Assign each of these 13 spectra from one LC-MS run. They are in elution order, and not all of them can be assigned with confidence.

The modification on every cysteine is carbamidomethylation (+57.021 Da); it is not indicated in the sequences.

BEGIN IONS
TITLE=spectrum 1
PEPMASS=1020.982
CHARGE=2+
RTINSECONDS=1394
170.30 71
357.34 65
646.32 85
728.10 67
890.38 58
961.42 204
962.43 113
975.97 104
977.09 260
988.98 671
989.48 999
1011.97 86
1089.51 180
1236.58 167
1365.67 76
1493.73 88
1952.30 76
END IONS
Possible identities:
* M(ox)LSEAEKFKAEDEAEAAR | probable, 90%
Share of listed intensity explained: 75%
Cleavages seen: 6 of 17
Order not shown by the fragments: M1-A5, E6-K7, E11-D12, E13-R18
What each peak is: parent-64^2+i = 989.48, parent-64^2 = 988.98, y9 = 961.42, y10 = 1089.51, y11 = 1236.58, y13 = 1493.73, parent-18^2 = 1011.97, y6 = 646.32, y8 = 890.38

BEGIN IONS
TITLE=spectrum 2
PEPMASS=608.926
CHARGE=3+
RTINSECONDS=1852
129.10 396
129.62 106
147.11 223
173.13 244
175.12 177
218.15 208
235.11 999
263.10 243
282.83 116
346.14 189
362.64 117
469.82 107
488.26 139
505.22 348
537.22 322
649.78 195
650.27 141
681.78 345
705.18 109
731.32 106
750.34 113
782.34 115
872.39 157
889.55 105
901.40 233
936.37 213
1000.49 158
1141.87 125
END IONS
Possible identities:
* DFTVSAMHGDM(ox)EQGQR | probable, 90%
Share of listed intensity explained: 57%
Cleavages seen: 7 of 15
Order not shown by the fragments: D1-F2, S5-M7, G9-E12, Q13-Q15
What each peak is: a2 = 235.11, y9-64^2 = 505.22, y12^2 = 681.78, y9^2 = 537.22, b2 = 263.10, y8 = 936.37, y12-64^2 = 649.78, b3-18 = 346.14, y1 = 175.12, y8-64 = 872.39, y4 = 488.26, y13^2 = 731.32

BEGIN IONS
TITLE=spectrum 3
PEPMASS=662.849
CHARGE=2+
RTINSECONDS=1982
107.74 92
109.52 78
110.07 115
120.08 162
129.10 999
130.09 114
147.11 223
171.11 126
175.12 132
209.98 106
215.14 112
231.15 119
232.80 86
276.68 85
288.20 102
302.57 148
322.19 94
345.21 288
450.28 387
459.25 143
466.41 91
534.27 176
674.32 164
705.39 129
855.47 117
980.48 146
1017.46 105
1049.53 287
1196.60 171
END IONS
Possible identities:
* KFGATDFVNPTK | confident, 99%
Share of listed intensity explained: 52%
Cleavages seen: 6 of 11
Order not shown by the fragments: G3-D6, F7-V8, P10-T11
What each peak is: y1-18 = 129.10, y3 = 345.21, y10 = 1049.53, y1 = 147.11, y11 = 1196.60, imm. F = 120.08, b9 = 980.48, y4 = 459.25, y6 = 705.39, y1-17 = 130.09

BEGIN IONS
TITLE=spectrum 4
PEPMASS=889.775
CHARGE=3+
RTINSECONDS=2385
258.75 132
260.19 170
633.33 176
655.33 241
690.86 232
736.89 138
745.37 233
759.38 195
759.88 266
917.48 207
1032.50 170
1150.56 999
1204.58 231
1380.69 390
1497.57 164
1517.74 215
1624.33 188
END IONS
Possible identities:
* HLRPGQIDAGYTAHPSFVDSEELK | possible, 60%
What each peak is: y10 = 1150.56, b13 = 1380.69, b14^2+i = 759.88, b12^2 = 655.33, b13^2 = 690.86, b22^2 = 1204.58, b14 = 1517.74, b8 = 917.48, b14^2 = 759.38, y2 = 260.19

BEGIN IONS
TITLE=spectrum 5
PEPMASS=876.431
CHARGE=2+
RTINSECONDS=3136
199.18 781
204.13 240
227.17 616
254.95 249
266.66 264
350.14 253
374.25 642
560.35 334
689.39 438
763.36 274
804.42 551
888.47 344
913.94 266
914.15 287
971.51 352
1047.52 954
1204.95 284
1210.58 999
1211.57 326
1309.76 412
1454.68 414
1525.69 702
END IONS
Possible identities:
* LLADEYGWDVTDARK | probable, 90%
Share of listed intensity explained: 57%
Cleavages seen: 6 of 14
Order not shown by the fragments: A3-E5, G7-W8, V10-D12, A13-K15
What each peak is: y10 = 1210.58, y9 = 1047.52, a2 = 199.18, y13 = 1525.69, y3 = 374.25, b2 = 227.17, y7 = 804.42, y6 = 689.39

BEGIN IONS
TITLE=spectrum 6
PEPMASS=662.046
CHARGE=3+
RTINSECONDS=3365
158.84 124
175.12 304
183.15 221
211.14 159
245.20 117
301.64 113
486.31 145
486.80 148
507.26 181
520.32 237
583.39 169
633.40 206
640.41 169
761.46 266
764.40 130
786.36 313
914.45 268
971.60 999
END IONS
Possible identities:
* KAGEDVGEKVPLQLFVVR | probable, 90%
Share of listed intensity explained: 77%
Cleavages seen: 7 of 17
Order not shown by the fragments: K1-E8, P11-L12, F15-V17
What each peak is: y8 = 971.60, b8 = 786.36, y1 = 175.12, b9 = 914.45, y6 = 761.46, y4 = 520.32, int. PL-28 = 183.15, y5 = 633.40, b10^2 = 507.26, int. PL = 211.14, y8^2 = 486.31

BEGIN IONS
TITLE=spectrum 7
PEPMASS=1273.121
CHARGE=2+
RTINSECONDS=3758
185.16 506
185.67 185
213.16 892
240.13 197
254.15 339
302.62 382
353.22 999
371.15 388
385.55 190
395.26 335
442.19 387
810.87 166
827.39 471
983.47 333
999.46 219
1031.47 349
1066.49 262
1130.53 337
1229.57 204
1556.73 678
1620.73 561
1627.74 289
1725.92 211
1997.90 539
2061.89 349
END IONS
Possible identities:
* VIISAPSADAPM(ox)FVM(ox)GVNNTSYTK | probable, 90%
Share of listed intensity explained: 63%
Cleavages seen: 7 of 23
Order not shown by the fragments: V1-I2, I3-A5, P6-A10, P11-F13, G16-V17, N18-K24
What each peak is: b2 = 213.16, y14-64 = 1556.73, y14 = 1620.73, a2 = 185.16, y7 = 827.39, int. PSAD = 371.15, int. PSADA = 442.19, y19 = 2061.89, y19^2 = 1031.47, y10 = 1130.53, b4-18 = 395.26, y9 = 983.47, y19-64^2 = 999.46, y11 = 1229.57, y14^2 = 810.87

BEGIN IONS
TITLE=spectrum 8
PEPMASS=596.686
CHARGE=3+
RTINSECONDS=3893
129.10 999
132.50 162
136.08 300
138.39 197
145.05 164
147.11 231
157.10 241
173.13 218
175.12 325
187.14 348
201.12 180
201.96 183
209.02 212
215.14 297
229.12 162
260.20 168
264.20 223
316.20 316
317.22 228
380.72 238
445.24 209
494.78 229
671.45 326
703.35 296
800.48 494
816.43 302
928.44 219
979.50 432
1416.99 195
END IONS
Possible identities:
* KRNFLETVELQIGLK | probable, 90%
Share of listed intensity explained: 36%
Cleavages seen: 6 of 14
Order not shown by the fragments: K1-T7, L10-I12
What each peak is: y1-18 = 129.10, y7 = 800.48, y6 = 671.45, y1 = 147.11, b8^2 = 494.78, y3 = 317.22, b7^2 = 445.24, y2 = 260.20

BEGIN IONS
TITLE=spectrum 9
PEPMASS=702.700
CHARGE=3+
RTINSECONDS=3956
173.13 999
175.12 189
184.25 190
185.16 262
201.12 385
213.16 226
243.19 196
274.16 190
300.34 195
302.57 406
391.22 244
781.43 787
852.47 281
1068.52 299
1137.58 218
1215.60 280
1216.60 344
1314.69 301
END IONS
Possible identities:
* SLSYEVIVFDTAPTGHTLR | probable, 90%
Share of listed intensity explained: 77%
Cleavages seen: 7 of 18
Order not shown by the fragments: S1-L2, S3-I7, D10-T11, P13-L18
What each peak is: a2 = 173.13, y7 = 781.43, b2 = 201.12, y11+i = 1216.60, y12 = 1314.69, y10 = 1068.52, y8 = 852.47, y11 = 1215.60, int. VI-28 = 185.16, y7^2 = 391.22, int. VI = 213.16, y1 = 175.12

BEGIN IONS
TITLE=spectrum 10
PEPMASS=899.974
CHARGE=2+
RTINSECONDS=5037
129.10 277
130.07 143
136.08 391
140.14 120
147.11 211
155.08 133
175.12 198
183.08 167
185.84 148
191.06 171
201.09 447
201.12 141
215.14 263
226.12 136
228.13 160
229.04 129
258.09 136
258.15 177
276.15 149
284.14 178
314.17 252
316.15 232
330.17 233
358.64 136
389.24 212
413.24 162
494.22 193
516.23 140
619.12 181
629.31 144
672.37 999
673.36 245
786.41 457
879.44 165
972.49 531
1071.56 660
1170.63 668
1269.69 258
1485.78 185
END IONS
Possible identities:
* EALTDVVVWNPWIEK | confident, 99%
Share of listed intensity explained: 69%
Cleavages seen: 11 of 14
Order not shown by the fragments: E1-A2, T4-D5, P11-W12
What each peak is: y5 = 672.37, y9 = 1170.63, y8 = 1071.56, y7 = 972.49, y6 = 786.41, b2 = 201.09, y1-18 = 129.10, int. LT = 215.14, y10 = 1269.69, b3 = 314.17, int. LTD = 330.17, int. TDV = 316.15, y3 = 389.24, y1 = 147.11, y12 = 1485.78, int. PW = 284.14, y2-18 = 258.15, b2-18 = 183.08, int. DVVV = 413.24, y2 = 276.15, b6 = 629.31

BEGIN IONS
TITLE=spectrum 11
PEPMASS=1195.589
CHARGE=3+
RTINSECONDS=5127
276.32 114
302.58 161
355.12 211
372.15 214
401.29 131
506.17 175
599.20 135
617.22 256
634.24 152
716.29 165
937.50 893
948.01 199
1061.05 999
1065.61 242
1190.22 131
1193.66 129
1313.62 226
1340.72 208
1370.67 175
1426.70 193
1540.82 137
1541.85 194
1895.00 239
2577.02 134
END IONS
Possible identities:
* QNEFDVIITDSSDPEGPAESLFQKPYFELLR | probable, 90%
Share of listed intensity explained: 79%
Cleavages seen: 12 of 30
Order not shown by the fragments: Q1-E3, F4-D5, T9-D13, P14-E15, G16-E19, S20-L21, P25-E28, L29-R31
What each peak is: y18^2 = 1061.05, y7 = 937.50, b5-17 = 617.22, y8 = 1065.61, y16 = 1895.00, y23^2 = 1313.62, b3 = 372.15, b3-17 = 355.12, y10 = 1340.72, y16^2 = 948.01, y25^2 = 1426.70, b6-17 = 716.29, b5 = 634.24, y12 = 1540.82, y3 = 401.29, y9 = 1193.66

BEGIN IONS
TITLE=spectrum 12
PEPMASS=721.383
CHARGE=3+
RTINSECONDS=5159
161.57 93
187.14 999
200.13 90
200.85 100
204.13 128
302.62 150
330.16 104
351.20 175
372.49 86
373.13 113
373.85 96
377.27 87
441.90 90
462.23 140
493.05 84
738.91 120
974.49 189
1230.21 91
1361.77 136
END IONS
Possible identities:
* TLDEQVDATLDRLLVEFGK | probable, 90%
Share of listed intensity explained: 69%
Cleavages seen: 6 of 18
Order not shown by the fragments: T1-L2, E4-V6, A8-E16, G18-K19
What each peak is: a2 = 187.14, y17^2 = 974.49, y3 = 351.20, y4-18 = 462.23, y12 = 1361.77, y2 = 204.13, y13^2 = 738.91, int. DEQ = 373.13, b3 = 330.16

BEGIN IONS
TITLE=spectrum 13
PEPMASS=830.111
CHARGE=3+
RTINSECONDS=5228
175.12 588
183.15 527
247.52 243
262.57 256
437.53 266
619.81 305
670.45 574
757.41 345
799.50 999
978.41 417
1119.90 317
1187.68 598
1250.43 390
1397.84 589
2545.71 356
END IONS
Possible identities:
* AELEDEQYIPLSSTLEGLVILR | probable, 90%
Share of listed intensity explained: 56%
Cleavages seen: 6 of 21
Order not shown by the fragments: A1-Y8, P10-L11, S12-L15, G17-L21
What each peak is: y7 = 799.50, y11 = 1187.68, y13 = 1397.84, y1 = 175.12, y6 = 670.45, b8 = 978.41

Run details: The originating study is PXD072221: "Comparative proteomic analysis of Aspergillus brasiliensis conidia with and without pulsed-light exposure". The sample was prepared from Aspergillus brasiliensis CBS 101740. Recorded for this sample: strain: CBS 101740; material: conidia; treatment: pulsed light; dose: 1.24 J/cm2. The digestion used trypsin. Measured on Q Exactive HF.